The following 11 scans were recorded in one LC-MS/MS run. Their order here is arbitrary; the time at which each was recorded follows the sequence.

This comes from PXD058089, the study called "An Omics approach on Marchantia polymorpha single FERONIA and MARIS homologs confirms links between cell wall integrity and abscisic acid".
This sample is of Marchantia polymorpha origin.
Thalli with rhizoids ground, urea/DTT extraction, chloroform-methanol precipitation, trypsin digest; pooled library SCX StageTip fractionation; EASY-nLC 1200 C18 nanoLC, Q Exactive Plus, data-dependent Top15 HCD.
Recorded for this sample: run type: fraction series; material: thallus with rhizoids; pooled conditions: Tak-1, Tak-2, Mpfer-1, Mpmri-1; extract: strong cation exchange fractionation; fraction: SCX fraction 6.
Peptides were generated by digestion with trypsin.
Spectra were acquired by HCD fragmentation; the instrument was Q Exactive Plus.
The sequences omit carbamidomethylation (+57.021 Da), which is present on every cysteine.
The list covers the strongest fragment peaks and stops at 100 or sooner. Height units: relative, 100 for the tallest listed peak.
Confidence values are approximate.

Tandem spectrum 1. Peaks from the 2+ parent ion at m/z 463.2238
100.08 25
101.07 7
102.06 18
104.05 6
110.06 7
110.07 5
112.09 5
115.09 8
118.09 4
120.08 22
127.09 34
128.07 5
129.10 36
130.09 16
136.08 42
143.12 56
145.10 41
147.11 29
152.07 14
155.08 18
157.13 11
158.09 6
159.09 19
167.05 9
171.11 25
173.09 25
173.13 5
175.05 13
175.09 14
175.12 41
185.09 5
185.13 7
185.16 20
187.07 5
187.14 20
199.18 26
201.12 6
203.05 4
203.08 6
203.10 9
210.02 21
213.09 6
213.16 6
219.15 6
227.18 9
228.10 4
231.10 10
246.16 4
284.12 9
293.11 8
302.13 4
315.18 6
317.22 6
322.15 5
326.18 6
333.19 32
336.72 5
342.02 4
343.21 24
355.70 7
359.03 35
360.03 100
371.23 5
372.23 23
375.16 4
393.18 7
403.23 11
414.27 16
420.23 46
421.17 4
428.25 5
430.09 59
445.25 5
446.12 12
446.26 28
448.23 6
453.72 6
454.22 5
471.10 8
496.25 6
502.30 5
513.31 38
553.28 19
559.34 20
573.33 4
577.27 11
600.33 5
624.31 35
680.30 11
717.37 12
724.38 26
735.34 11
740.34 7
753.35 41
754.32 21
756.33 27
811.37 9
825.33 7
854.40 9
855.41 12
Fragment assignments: {"y1 +K": 147.11, "y2 +W": 333.19, "y4 +GY": 553.28, "y5 +A": 624.31, "y6 +E": 753.35, "y7 +T": 854.40, "b2 +AT": 173.09, "b3 +E": 302.13, "y1-H2O": 129.10, "y1-NH3": 130.09, "y6-H2O": 735.34, "b2-H2O": 155.08, "b3-H2O": 284.12, "a2": 145.10, "prec-H2O 2+": 454.22, "internal EAGY": 421.17, "immonium E": 102.06, "immonium Y": 136.08, "immonium W": 159.09}
Plausible peptides: {"ATEAGYWK": "very high, 99%"}
Elution time: 33.2 minutes

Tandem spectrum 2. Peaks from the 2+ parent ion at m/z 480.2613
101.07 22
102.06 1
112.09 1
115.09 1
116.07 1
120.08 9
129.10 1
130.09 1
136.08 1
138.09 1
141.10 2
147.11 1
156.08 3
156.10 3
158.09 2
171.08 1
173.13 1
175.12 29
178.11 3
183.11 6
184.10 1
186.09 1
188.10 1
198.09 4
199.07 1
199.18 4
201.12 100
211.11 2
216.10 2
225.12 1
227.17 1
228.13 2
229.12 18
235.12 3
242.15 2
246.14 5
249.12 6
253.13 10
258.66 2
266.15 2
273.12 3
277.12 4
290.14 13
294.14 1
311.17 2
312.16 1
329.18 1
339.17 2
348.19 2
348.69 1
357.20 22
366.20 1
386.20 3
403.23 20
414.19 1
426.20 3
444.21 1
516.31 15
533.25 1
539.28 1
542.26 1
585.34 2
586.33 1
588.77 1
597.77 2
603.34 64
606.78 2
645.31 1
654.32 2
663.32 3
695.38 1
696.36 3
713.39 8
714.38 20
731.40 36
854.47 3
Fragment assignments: {"y1 +R": 175.12, "y2 +D": 290.14, "y3 +L": 403.23, "y4 +L": 516.31, "y4 2+": 258.66, "y5 +S": 603.34, "y6 +Q": 731.40, "y6 2+": 366.20, "b2 +DL": 229.12, "b4 +QS": 444.21, "y1-NH3": 158.09, "y2-NH3": 273.12, "y3-NH3": 386.20, "y5-H2O": 585.34, "y6-H2O": 713.39, "y6-NH3": 714.38, "y6-H2O 2+": 357.20, "b2-H2O": 211.11, "b3-H2O": 339.17, "b4-H2O": 426.20, "b5-H2O": 539.28, "a2": 201.12, "a3": 329.18, "internal QS-CO": 188.10, "internal QS-H2O": 198.09, "internal LL-CO": 199.18, "internal QS": 216.10, "internal LL": 227.17, "internal LQ": 242.15, "immonium Q": 101.07, "immonium R-NH3": 112.09}
Plausible peptides: {"DLQSLLDR": "very high, 99%"}
Elution time: 76.9 minutes

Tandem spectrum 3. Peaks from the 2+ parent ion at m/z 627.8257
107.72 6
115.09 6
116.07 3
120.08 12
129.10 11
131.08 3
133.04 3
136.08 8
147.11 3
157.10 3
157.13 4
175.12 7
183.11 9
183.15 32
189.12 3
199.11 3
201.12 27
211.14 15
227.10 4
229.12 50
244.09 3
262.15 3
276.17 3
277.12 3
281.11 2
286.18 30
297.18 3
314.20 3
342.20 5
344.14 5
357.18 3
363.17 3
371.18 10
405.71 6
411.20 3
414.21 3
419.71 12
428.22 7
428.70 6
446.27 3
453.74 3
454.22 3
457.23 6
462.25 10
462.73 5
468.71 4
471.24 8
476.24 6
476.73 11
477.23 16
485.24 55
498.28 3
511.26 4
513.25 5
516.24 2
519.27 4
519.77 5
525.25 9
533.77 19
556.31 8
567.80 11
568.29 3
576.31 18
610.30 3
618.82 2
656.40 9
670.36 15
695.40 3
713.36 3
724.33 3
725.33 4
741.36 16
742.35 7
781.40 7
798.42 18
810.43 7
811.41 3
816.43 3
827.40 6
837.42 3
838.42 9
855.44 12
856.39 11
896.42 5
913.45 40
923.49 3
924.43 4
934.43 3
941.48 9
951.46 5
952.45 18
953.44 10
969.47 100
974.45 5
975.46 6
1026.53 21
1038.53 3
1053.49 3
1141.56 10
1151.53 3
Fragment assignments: {"y2 +IG": 189.12, "y3 +P": 286.18, "y5 +RN": 556.31, "y6 +N": 670.36, "y7 +Q": 798.42, "y8 +D": 913.45, "y9 +I": 1026.53, "y10 +D": 1141.56, "b2 +LD": 229.12, "b3 +I": 342.20, "b4 +D": 457.23, "b7 +QNR": 855.44, "b7 2+": 428.22, "b8 +N": 969.47, "b8 2+": 485.24, "b9 2+ +P": 533.77, "y7-NH3": 781.40, "y8-NH3": 896.42, "b7-H2O": 837.42, "b8-H2O": 951.46, "b8-NH3": 952.45, "b8-H2O 2+": 476.24, "b8-NH3 2+": 476.73, "b9-NH3 2+": 525.25, "a2": 201.12, "a3": 314.20, "a8": 941.48, "prec-H2O 2+": 618.82, "internal PI-CO": 183.15, "internal PI": 211.14, "internal DQ": 244.09, "internal DID": 344.14, "internal QNRN": 513.25}
Plausible peptides: {"LDIDQNRNPIG": "very high, 99%"}
Elution time: 55.8 minutes

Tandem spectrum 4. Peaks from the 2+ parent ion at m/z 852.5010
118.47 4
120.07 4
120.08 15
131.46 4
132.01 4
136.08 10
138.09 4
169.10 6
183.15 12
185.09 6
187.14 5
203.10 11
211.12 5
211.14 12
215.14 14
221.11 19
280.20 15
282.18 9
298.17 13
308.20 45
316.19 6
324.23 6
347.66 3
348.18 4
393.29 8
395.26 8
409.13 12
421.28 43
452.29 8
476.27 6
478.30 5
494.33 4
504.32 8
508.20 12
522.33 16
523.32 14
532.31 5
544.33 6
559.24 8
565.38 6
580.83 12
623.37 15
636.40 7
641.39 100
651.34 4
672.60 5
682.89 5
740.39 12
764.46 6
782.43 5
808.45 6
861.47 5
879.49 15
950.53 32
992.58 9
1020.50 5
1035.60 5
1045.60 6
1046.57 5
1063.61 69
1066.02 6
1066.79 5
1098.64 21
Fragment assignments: {"y1 +T": 120.07, "y2 +T": 221.11, "y5 +PIL": 544.33, "y6 +P": 641.39, "b2 +AP": 169.10, "b3 +I": 282.18, "b4 +L": 395.26, "b5 +G": 452.29, "b6 +A": 523.32, "b7 +L": 636.40, "b8 +Q": 764.46, "b9 +D": 879.49, "b10 +A": 950.53, "b11 +L": 1063.61, "y2-H2O": 203.10, "y3-H2O": 316.19, "y6-H2O": 623.37, "b11-H2O": 1045.60, "internal PI-CO": 183.15, "internal LT-CO": 187.14, "internal PI": 211.14, "internal LT": 215.14, "internal LPP": 308.20, "internal PIL": 324.23, "internal LPPI": 421.28, "internal PPILT": 522.33}
Plausible peptides: {"APILGALQDALPPILTT": "very high, 99%"}
Elution time: 99.8 minutes

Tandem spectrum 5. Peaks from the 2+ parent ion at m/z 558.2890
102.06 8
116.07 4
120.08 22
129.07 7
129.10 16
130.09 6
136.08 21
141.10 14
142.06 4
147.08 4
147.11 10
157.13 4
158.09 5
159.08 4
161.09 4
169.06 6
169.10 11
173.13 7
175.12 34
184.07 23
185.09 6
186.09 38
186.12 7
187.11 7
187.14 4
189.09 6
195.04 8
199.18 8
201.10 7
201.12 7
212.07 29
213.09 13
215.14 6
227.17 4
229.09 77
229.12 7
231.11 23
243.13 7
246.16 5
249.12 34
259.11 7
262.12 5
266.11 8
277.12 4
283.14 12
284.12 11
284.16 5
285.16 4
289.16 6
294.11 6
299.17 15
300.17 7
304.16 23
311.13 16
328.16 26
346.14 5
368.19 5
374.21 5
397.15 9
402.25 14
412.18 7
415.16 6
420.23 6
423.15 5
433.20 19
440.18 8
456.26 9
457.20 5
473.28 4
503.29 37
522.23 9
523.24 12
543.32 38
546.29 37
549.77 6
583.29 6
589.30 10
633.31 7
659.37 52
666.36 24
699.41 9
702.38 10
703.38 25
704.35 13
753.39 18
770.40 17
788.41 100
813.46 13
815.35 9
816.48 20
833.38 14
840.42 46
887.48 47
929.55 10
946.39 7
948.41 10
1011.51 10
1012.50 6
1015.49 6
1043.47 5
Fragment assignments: {"y1 +R": 175.12, "y2 +E": 304.16, "y3 +E": 433.20, "y4 +L": 546.29, "y5 +L": 659.37, "y6 +E": 788.41, "y7 +V": 887.48, "b2 +NN": 229.09, "b3 +V": 328.16, "b4 +E": 457.20, "y1-NH3": 158.09, "y6-H2O": 770.40, "b2-NH3": 212.07, "b3-NH3": 311.13, "b4-NH3": 440.18, "a2": 201.10, "a3": 300.17, "prec-NH3 2+": 549.77, "immonium E": 102.06}
Plausible peptides: {"NNVELLEER": "very high, 99%"}
Further peaks fit a co-eluting peptide: EFSSYTLNR, 2+, precursor 558.77. Ions: b2 277.12, y2 289.16, y3 402.25, y4 503.29, y5 666.36, y6 753.39, y7 840.42
Elution time: 50.7 minutes

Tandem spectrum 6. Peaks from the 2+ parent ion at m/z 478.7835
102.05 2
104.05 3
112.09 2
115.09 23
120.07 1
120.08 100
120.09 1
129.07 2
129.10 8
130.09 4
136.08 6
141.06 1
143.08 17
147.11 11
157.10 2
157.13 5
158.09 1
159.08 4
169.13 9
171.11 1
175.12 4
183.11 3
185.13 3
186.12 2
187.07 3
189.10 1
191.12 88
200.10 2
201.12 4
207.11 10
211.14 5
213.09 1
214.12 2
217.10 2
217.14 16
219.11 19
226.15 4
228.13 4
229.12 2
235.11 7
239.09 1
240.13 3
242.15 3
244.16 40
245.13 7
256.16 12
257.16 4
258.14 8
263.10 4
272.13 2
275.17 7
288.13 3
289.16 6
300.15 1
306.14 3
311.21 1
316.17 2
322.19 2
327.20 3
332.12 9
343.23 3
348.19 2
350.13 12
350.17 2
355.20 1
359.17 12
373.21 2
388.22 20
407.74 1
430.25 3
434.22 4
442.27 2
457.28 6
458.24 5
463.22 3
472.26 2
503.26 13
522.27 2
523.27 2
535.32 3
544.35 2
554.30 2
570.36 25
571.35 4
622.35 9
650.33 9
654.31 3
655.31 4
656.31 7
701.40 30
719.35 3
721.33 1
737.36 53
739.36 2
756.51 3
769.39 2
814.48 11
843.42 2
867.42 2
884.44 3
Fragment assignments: {"y1 +K": 147.11, "y2 +P": 244.16, "y3 +V": 343.23, "y4 +N": 457.28, "y5 +L": 570.36, "y6 +M": 701.40, "y7 +L": 814.48, "y7 2+": 407.74, "b2 +AA": 143.08, "b3 +L": 256.16, "y1-H2O": 129.10, "y1-NH3": 130.09, "y2-H2O": 226.15, "a2": 115.09, "internal ALM": 316.17, "internal LNV": 327.20, "internal MLN": 359.17, "internal LMLN": 472.26, "immonium M": 104.05}
Plausible peptides: {"AALMLNVPK": "very high, 99%"}
Elution time: 66.9 minutes

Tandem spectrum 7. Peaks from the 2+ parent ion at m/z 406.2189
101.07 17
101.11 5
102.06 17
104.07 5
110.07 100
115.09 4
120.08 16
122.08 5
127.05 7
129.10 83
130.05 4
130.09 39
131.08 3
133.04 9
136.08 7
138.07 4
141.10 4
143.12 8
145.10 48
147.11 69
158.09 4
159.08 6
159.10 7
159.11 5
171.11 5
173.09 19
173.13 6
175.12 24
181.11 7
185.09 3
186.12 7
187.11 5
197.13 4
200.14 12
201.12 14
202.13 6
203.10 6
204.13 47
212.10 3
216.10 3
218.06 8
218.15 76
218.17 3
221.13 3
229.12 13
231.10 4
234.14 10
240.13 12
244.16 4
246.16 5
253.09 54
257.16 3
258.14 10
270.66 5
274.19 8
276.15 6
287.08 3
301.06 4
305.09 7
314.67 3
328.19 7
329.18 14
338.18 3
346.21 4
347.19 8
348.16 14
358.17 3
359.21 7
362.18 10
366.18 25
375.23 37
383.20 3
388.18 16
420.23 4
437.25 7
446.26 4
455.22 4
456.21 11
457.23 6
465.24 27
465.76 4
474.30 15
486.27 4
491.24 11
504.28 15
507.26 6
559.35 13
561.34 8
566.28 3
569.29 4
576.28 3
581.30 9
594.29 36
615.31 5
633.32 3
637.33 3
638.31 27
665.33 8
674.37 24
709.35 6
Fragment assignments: {"y1 +K": 147.11, "y2 +A": 218.15, "y3 +E": 347.19, "y4 +V": 446.26, "y5 +L": 559.35, "y6 +D": 674.37, "b2 +HD": 253.09, "b3 +L": 366.18, "b4 +V": 465.24, "b5 +E": 594.29, "b6 +A": 665.33, "y1-H2O": 129.10, "y1-NH3": 130.09, "y2-H2O": 200.14, "y2-NH3": 201.12, "y3-H2O": 329.18, "b3-H2O": 348.16, "b5-H2O": 576.28, "a3": 338.18, "a4": 437.25, "a6": 637.33, "internal DL": 229.12, "internal DLV": 328.19, "internal DLVE": 457.23, "immonium K": 101.11, "immonium E": 102.06, "immonium H": 110.07}
Plausible peptides: {"HDLVEAK": "very high, 99%"}
Elution time: 11.0 minutes

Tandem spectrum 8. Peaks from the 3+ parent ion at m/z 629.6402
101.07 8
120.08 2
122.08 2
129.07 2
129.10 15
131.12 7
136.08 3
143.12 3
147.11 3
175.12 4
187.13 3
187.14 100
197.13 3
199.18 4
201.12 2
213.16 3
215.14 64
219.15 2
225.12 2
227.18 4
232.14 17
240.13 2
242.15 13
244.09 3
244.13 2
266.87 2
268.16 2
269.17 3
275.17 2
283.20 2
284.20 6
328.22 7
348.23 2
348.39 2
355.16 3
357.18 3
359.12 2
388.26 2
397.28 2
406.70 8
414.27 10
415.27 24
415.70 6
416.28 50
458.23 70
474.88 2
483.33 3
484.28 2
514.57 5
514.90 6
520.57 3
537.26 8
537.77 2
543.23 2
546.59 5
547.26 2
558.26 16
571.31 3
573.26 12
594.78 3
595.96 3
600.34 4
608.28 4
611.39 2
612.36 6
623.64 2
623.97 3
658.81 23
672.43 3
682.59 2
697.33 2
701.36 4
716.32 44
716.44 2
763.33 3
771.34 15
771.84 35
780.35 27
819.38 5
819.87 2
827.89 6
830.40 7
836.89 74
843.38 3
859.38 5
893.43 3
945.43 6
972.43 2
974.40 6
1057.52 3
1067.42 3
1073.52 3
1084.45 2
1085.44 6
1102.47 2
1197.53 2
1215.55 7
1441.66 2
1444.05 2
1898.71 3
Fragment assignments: {"y1 +R": 175.12, "y2 +G": 232.14, "y4 +PE": 458.23, "y5 +D": 573.26, "y6 +K": 701.36, "y7 +E": 830.40, "y7 2+": 415.70, "y8 +D": 945.43, "y9 +K": 1073.52, "y9 2+": 537.26, "y10 2+ +D": 594.78, "y12 2+ +GA": 658.81, "y13 2+ +D": 716.32, "y14 2+ +Q": 780.35, "y15 2+ +L": 836.89, "y15 3+": 558.26, "y16 2+ +L": 893.43, "y16 3+": 595.96, "b2 +TL": 215.14, "b3 +L": 328.22, "b5 +QD": 571.31, "b10": 1057.52, "y7-H2O 2+": 406.70, "y14-H2O 2+": 771.34, "y14-NH3 2+": 771.84, "y15-H2O 2+": 827.89, "b2-H2O": 197.13, "b15-H2O 2+": 819.38, "b15-NH3 2+": 819.87, "a2": 187.14, "prec-H2O 3+": 623.64, "prec-NH3 3+": 623.97, "internal GA": 129.07, "internal LL-CO": 199.18, "internal LL": 227.18, "internal LQ": 242.15, "internal QD": 244.09, "internal DK": 244.13, "internal LQD": 357.18, "internal DGAD": 359.12, "immonium Q": 101.07}
Plausible peptides: {"TLLQDGADKDEKDPEGR": "very high, 99%"}
Elution time: 33.3 minutes

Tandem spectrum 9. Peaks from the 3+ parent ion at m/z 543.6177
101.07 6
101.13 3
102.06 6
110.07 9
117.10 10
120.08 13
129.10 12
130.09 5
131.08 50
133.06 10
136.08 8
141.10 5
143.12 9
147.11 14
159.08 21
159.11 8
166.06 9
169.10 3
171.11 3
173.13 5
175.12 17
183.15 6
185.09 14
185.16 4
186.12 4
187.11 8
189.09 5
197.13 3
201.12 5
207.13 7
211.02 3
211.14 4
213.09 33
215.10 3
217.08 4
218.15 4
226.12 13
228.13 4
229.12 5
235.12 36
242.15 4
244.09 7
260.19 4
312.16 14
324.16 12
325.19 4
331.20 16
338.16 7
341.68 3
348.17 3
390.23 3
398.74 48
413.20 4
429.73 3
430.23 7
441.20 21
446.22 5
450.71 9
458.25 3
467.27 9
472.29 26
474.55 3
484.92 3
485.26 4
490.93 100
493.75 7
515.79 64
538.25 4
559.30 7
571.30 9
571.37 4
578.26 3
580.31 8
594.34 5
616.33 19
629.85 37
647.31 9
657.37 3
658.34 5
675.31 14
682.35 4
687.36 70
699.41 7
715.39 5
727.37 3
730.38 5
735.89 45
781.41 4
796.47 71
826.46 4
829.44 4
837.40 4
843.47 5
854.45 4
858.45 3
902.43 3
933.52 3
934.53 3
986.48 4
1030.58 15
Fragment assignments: {"y1 +R": 175.12, "y4 +PVT": 472.29, "y7 +PQV": 796.47, "y7 2+": 398.74, "y8 +H": 933.52, "y8 2+": 467.27, "y9 +P": 1030.58, "y9 2+": 515.79, "y10 2+ +E": 580.31, "y11 2+ +V": 629.85, "y12 2+ +D": 687.36, "y13 2+ +P": 735.89, "y13 3+": 490.93, "b2 +SA": 159.08, "y7-NH3 2+": 390.23, "y10-H2O 2+": 571.30, "y13-NH3 2+": 727.37, "a2": 131.08, "a3": 228.13, "internal AP-CO": 141.10, "internal AP": 169.10, "internal VT-CO": 173.13, "internal PD-CO": 185.09, "internal DV-CO": 187.11, "internal VP": 197.13, "internal VT": 201.12, "internal PH-CO": 207.13, "internal PD": 213.09, "internal DV": 215.10, "internal PQ": 226.12, "internal VE": 229.12, "internal PH": 235.12, "internal PDV": 312.16, "internal PQV": 325.19, "internal PDVE": 441.20, "internal PDVEP": 538.25, "internal PDVEPH": 675.31, "immonium Q": 101.07, "immonium E": 102.06, "immonium H": 110.07, "y8 isotope": 934.53}
Plausible peptides: {"SAPDVEPHPQVPVTR": "very high, 99%"}
Elution time: 49.3 minutes

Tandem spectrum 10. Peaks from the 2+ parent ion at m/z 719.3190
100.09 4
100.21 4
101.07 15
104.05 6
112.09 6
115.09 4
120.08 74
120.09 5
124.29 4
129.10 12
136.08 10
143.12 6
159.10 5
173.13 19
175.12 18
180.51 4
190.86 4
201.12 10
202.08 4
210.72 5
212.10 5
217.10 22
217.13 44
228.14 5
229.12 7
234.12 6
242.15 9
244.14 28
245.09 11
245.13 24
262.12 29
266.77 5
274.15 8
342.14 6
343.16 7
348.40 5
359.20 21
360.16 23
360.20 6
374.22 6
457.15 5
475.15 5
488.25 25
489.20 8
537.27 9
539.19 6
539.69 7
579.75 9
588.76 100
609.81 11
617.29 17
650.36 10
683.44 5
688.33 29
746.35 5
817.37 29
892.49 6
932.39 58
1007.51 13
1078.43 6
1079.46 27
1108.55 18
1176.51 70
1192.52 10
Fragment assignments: {"y1 +R": 175.12, "y3 +PS": 359.20, "y4 +E": 488.25, "y5 +E": 617.29, "y6 +A": 688.33, "y7 +E": 817.37, "y8 +D": 932.39, "y9 +F": 1079.46, "y10 +P": 1176.51, "y10 2+": 588.76, "b2 +FN": 262.12, "y2-H2O": 244.14, "y2-NH3": 245.13, "b2-NH3": 245.09, "b3-NH3": 342.14, "a2": 234.12, "internal NP": 212.10, "internal PFD": 360.16, "internal PFDE": 489.20, "immonium R-NH3": 112.09, "immonium F": 120.08}
Plausible peptides: {"FNPFDEAEEPSR": "very high, 99%"}
Elution time: 70.3 minutes

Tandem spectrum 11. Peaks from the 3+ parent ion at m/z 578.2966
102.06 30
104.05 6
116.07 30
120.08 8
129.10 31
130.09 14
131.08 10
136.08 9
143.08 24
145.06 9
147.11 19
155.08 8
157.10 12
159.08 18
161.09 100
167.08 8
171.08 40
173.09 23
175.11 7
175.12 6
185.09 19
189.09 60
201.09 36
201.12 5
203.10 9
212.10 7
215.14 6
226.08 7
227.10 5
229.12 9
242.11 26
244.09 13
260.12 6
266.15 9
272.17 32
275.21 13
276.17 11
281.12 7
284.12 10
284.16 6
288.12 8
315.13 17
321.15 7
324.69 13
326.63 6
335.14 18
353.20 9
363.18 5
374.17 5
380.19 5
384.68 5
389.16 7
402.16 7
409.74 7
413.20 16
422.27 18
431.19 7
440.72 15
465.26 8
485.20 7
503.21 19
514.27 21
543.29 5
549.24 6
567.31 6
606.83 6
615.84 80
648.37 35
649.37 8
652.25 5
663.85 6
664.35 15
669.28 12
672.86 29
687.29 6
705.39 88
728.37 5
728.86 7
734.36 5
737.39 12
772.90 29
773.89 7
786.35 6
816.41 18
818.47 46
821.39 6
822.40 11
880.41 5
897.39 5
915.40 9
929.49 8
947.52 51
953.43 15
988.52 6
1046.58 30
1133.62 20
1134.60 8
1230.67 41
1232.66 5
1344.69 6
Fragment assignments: {"y1 +K": 147.11, "y2 +K": 275.21, "y3 +F": 422.27, "y5 +PE": 648.37, "y5 2+": 324.69, "y6 +G": 705.39, "y6 2+": 353.20, "y7 +L": 818.47, "y7 2+": 409.74, "y8 +E": 947.52, "y9 +V": 1046.58, "y10 +S": 1133.62, "y10 2+": 567.31, "y11 +P": 1230.67, "y11 2+": 615.84, "y12 2+ +N": 672.86, "y13 2+ +E": 737.39, "y14 2+ +A": 772.90, "y15 2+ +S": 816.41, "b2 +TS": 189.09, "b3 +A": 260.12, "b4 +E": 389.16, "b5 +N": 503.21, "b7 +PS": 687.29, "b8 +V": 786.35, "b9 +E": 915.40, "y1-H2O": 129.10, "y1-NH3": 130.09, "y8-H2O 2+": 465.26, "y11-H2O 2+": 606.83, "y12-H2O 2+": 663.85, "y12-NH3 2+": 664.35, "y13-H2O 2+": 728.37, "y13-NH3 2+": 728.86, "b2-H2O": 171.08, "b3-H2O": 242.11, "b5-H2O": 485.20, "b7-H2O": 669.28, "b9-H2O": 897.39, "a2": 161.09, "internal SA-CO": 131.08, "internal GP": 155.08, "internal PS-CO": 157.10, "internal SA": 159.08, "internal PS-H2O": 167.08, "internal AE-CO": 173.09, "internal PS": 185.09, "internal AE": 201.09, "internal VE-CO": 201.12, "internal NP": 212.10, "internal EN-H2O": 226.08, "internal PE": 227.10, "internal VE": 229.12, "internal EN": 244.09, "internal PSV-H2O": 266.15, "internal FK": 276.17, "internal GPE": 284.12, "internal PSV": 284.16, "internal SAE": 288.12, "internal AEN": 315.13, "internal PEF": 374.17, "internal SAEN": 402.16, "internal PSVE": 413.20, "internal GPEF": 431.19, "immonium E": 102.06, "immonium F": 120.08}
Plausible peptides: {"TSAENPSVELGPEFKK": "very high, 99%"}
Elution time: 56.3 minutes